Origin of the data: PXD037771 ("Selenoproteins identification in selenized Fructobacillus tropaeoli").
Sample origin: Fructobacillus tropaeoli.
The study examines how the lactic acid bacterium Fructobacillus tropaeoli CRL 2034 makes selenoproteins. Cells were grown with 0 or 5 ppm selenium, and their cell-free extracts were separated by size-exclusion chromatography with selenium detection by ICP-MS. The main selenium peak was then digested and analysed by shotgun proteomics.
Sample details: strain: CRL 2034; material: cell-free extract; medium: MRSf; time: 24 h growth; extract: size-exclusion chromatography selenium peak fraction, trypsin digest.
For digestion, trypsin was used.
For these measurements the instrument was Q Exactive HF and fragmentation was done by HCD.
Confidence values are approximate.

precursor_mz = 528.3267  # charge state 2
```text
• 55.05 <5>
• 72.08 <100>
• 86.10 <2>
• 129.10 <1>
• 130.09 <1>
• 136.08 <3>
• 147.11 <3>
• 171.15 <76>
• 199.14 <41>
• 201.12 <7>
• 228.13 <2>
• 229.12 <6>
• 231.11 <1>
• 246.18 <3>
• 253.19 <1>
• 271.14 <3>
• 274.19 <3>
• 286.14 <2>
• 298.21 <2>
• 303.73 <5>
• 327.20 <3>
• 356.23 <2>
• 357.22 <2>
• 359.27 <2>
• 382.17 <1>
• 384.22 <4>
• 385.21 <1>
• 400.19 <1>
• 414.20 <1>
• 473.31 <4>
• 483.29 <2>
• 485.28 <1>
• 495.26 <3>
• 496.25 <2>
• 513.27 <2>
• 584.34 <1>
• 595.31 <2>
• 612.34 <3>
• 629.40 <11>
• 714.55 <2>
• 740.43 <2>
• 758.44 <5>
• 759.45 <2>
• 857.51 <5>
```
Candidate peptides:
- VVVEGVNLVK: very strong, 99%
Calculated mass: 1054.6386 Da
Error: +0.2 ppm
Explained intensity: 87%
Protein: Large ribosomal subunit protein uL24 (rplX, A0A3F3H012)
Location: 33-42
Observed mass: 1054.639 Da
Stretches of unproven order: G5-V6
Explained peaks:
```text
• 55.05 <5> unassigned
• 72.08 <100> Imm-V
• 86.10 <2> Imm-L/I
• 129.10 <1> y1-H2O
• 130.09 <1> y1-NH3
• 136.08 <3> unassigned
• 147.11 <3> y1
• 171.15 <76> a2
• 199.14 <41> b2
• 201.12 <7> internal VE-CO
• 228.13 <2> internal NL
• 229.12 <6> internal VE
• 231.11 <1> unassigned
• 246.18 <3> y2
• 253.19 <1> unassigned
• 271.14 <3> internal GVN
• 274.19 <3> unassigned
• 286.14 <2> internal VEG
• 298.21 <2> b3
• 303.73 <5> unassigned
• 327.20 <3> internal VNL
• 356.23 <2> unassigned
• 357.22 <2> unassigned
• 359.27 <2> y3
• 382.17 <1> unassigned
• 384.22 <4> internal GVNL
• 385.21 <1> internal VVEG
• 400.19 <1> unassigned
• 414.20 <1> unassigned
• 473.31 <4> y4
• 483.29 <2> unassigned
• 485.28 <1> unassigned
• 495.26 <3> unassigned
• 496.25 <2> unassigned
• 513.27 <2> unassigned
• 584.34 <1> unassigned
• 595.31 <2> unassigned
• 612.34 <3> unassigned
• 629.40 <11> y6
• 714.55 <2> unassigned
• 740.43 <2> y7-H2O
• 758.44 <5> y7
• 759.45 <2> unassigned
• 857.51 <5> y8
```